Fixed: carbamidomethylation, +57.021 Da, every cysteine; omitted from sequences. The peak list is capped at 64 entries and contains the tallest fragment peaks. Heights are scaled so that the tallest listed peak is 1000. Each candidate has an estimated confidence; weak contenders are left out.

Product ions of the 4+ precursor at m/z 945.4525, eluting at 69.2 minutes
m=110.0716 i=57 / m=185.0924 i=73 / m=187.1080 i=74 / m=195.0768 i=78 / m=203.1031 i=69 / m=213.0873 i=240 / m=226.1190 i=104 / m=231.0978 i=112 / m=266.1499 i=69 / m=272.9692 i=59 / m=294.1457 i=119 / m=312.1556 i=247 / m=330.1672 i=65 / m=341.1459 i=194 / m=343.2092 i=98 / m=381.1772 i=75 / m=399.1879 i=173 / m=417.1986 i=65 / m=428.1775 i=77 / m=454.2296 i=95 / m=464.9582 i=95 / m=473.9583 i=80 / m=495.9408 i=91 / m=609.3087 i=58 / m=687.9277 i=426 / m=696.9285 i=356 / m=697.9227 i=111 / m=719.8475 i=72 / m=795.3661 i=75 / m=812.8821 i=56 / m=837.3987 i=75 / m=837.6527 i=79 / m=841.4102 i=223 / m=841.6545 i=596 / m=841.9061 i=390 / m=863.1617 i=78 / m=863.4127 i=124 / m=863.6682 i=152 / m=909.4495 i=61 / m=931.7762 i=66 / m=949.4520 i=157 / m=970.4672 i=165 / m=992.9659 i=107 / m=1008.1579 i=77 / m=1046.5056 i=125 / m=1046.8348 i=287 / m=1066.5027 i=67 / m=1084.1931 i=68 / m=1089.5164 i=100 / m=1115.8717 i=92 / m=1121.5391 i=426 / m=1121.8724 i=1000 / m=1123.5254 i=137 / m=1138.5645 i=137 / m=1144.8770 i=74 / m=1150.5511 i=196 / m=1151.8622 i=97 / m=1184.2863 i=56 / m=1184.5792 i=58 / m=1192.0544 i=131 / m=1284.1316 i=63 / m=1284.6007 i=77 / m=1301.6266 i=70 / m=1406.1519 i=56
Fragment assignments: 343.2092: y3 +APR, 609.3087: y5 +HE, 909.4495: y8 +QAT, 1138.5645: y10 +TQ, 1301.6266: y11 +Y, 719.8475: y12^2+ +H, 949.4520: y16^2+, 992.9659: y17^2+ +S, 1066.5027: y18^2+ +F, 1123.5254: y19^2+ +N, 1192.0544: y20^2+ +H, 970.4672: y25^3+, 1008.1579: y26^3+ +I, 1046.5056: y27^3+ +D, 1121.5391: y29^3+ +PQ, 1150.5511: y30^3+ +S, 863.1617: y30^4+, 231.0978: b2 +ET, 330.1672: b3 +V, 417.1986: b4 +S, 1284.6007: y11-NH3, 213.0873: b2-H2O, 312.1556: b3-H2O, 399.1879: b4-H2O, 203.1031: a2, 341.1459: internal PQD, 428.1775: internal SPQD, 454.2296: internal PQDI, 110.0716: Imm-H, 863.4127: y30^4+ isotope, 863.6682: y30^4+ 2nd isotope, 1046.8348: y27^3+ isotope, 1121.8724: y29^3+ isotope
Possible identities:
#1 ETVSPQDIVQDAIHNFSPAYQHYTQQATHEAPR (firm)
Modified residues: none
Monoisotopic mass: 3777.7772 Da
Mass error: +1.0 ppm
Matched intensity: 56%
Protein's organism: Homo sapiens
Measured neutral mass: 3777.781 Da
Order not fixed by the main ion series: E1-T2, P5-Q6, V9-I13, P18-Q21, T24-Q25, Q26-T28, H29-E30, A31-R33

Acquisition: Species: Homo sapiens. Protease: trypsin. Fragmentation used: HCD.